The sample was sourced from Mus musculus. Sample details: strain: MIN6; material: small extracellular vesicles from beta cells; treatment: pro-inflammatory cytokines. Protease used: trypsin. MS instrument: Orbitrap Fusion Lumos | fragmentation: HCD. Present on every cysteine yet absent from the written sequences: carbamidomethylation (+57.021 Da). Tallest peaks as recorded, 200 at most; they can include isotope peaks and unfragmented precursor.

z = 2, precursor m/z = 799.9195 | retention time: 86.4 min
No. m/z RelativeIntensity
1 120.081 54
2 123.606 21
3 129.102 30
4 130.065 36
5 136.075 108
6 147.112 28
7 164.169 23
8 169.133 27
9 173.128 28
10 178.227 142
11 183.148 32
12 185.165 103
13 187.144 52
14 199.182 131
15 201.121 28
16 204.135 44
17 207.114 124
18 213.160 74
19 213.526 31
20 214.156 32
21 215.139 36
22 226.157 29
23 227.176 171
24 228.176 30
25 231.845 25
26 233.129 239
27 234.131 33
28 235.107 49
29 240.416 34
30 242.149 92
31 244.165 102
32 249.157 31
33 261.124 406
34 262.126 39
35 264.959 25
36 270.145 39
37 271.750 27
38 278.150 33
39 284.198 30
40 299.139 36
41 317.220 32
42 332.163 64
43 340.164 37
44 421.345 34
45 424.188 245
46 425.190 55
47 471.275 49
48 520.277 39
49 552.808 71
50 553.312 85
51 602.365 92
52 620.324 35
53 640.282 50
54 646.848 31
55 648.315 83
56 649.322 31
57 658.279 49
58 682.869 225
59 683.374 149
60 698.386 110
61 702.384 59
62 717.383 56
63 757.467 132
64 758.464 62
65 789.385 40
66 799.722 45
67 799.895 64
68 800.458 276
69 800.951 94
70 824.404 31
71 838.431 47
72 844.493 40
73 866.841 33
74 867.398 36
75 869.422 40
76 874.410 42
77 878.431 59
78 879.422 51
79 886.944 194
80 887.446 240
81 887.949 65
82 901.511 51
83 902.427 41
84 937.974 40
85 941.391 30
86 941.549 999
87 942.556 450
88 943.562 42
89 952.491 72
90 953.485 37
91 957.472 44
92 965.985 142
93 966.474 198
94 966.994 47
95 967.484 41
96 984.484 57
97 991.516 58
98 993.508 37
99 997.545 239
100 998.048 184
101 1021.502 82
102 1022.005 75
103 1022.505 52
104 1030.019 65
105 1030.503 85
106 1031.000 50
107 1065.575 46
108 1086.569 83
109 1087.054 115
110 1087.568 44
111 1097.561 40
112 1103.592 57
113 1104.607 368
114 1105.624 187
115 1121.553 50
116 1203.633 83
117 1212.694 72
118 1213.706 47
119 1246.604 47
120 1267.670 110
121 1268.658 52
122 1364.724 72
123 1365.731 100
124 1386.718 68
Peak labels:
mz,ion
147.112,y1 +K
244.165,y2 +P
757.467,y7
844.493,y8 +S
941.549,y9 +P
471.275,y9²⁺
1104.607,y10 +Y
552.808,y10²⁺
1267.670,y11 +Y
1364.724,y12 +P
682.869,y12²⁺
235.107,b2 +SF
332.163,b3 +P
658.279,b5 +YY
129.102,y1-H2O
226.157,y2-H2O
640.282,b5-H2O
207.114,a2
424.188,int(PYY)
120.081,immonium F
136.075,immonium Y
425.190,int(PYY) isotope
553.312,y10²⁺ isotope
683.374,y12²⁺ isotope
758.464,y7 isotope
942.556,y9 isotope
943.562,y9 2nd isotope
1365.731,y12 isotope
Possible identities:
1. SFPYYPSPGVLFPK | 99%
Formula: C81H111N15O19
Calculated mass: 1597.8181 Da
Precursor error: +4.0 ppm
Explained intensity: 37%
Bond coverage: 8 of 13
From protein: Heterochromatin protein 1-binding protein 3 (Hp1bp3, Q3TEA8)
Protein positions: 412-425
Organism: Mus musculus
Termini: one end was not made by the enzyme
Order taken from the database: S1-F2, P8-F12